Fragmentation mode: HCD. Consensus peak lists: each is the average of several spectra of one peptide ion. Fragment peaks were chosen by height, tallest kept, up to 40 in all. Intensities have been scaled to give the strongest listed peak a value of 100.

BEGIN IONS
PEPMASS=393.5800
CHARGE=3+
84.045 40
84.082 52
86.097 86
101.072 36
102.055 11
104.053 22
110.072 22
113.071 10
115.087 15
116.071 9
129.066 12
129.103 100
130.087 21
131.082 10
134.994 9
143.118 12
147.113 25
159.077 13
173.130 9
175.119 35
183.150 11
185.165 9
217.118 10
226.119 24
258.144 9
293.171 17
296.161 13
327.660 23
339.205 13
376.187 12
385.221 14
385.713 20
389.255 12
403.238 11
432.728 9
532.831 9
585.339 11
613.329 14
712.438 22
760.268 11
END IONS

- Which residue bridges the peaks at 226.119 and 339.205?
  The gap comes to 113.086. The residue that fits is leucine or isoleucine (L/I), residue mass 113.084.

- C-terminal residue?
  K, that is, lysine.

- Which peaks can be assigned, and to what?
  147.11 [y(1) +K]; 712.44 [y(6)]; 226.12 [b(2) +PQ]; 339.21 [b(3) +L]; 129.10 [y(1)-H2O]; 130.09 [y(1)-NH3]; 258.14 [y(2)-NH3]; 532.83 [y(9)-NH3++]; 84.05 [imm Q-NH3]; 84.08 [imm K-NH3]; 86.10 [imm L/I]; 101.07 [imm Q]

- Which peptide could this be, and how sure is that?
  {"PQLKPQLVQK": "confident"}

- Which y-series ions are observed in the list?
  y1 and y6.